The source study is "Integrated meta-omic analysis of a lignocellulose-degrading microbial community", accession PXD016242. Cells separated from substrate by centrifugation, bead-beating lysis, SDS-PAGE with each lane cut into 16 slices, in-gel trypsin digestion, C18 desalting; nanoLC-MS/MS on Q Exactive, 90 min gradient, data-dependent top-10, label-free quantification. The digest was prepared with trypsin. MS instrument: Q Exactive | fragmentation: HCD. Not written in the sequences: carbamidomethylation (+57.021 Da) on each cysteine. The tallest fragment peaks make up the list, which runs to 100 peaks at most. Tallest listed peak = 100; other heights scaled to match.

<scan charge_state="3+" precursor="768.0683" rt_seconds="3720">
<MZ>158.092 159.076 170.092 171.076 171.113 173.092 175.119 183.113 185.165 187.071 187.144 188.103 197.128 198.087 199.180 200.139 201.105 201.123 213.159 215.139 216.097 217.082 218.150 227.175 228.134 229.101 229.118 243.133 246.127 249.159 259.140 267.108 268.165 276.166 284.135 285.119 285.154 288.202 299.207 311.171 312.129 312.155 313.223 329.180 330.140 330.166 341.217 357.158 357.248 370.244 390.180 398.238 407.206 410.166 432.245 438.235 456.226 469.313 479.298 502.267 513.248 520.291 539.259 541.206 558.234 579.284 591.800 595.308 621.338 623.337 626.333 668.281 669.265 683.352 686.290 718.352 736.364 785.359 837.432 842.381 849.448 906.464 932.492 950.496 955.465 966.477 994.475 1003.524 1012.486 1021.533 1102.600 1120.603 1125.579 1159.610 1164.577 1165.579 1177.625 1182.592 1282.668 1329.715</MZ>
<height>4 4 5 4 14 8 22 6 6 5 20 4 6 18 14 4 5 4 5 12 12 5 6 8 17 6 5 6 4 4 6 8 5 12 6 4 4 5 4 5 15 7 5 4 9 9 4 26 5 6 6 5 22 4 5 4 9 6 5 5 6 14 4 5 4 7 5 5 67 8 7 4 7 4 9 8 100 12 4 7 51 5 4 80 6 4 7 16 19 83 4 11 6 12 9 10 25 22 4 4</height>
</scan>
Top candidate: GGTNPMQVGLGLGVATIDTLMTR
Confidence in the match: 0.99
Mass error: +0.4 ppm
Share of listed intensity explained: 84%
Bond coverage: 19 of 22
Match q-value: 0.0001
Protein: Flagellar hook protein FlgE (Cthe_0474, A3DCN3)
Measured neutral mass: 2301.183 Da
Fragment matches: y1 at 175.119 | y2 at 276.166 | y3 at 407.206 | y4 at 520.291 | y5 at 621.338 | y5^2 at 311.171 | y6 at 736.364 | y7 at 849.448 | y8 at 950.496 | y9 at 1021.533 | y10 at 1120.603 | y11 at 1177.625 | b3 at 216.097 | b4 at 330.140 | b6 at 558.234 | b7 at 686.290 | b8 at 785.359 | b9 at 842.381 | b10 at 955.465 | b11 at 1012.486 | b12 at 1125.579 | b13 at 1182.592 | y1-17 at 158.092 | y2-17 at 259.140 | y3-17 at 390.180 | y6-18 at 718.352 | y8-18 at 932.492 | y9-18 at 1003.524 | y9-18^2 at 502.267 | y10-18 at 1102.600 | y11-18 at 1159.610 | y13-18 at 1329.715 | b3-18 at 198.087 | b4-18 at 312.129 | b5-17 at 410.166 | b6-17 at 541.206 | b7-18 at 668.281 | b7-17 at 669.265 | b11-18 at 994.475 | b13-18 at 1164.577 | a3 at 188.103 | GT internal at 159.076 | GL internal at 171.113 | AT internal at 173.092 | TI-28 internal at 187.144 | TI-18 internal at 197.128 | QV-28 internal at 200.139 | PM-28 internal at 201.105 | ID-28 internal at 201.123 | TI internal at 215.139 | DT internal at 217.082 | QV internal at 228.134 | PM internal at 229.101 | ID internal at 229.118 | QVG internal at 285.154 | TID-18 internal at 312.155 | GVAT internal at 329.180 | TID internal at 330.166 | GLGL internal at 341.217 | PMQ internal at 357.158 | QVGL internal at 398.238 | PMQV internal at 456.226 | PMQVG internal at 513.248 | PMQVGL internal at 626.333 | b13-18 isotope at 1165.579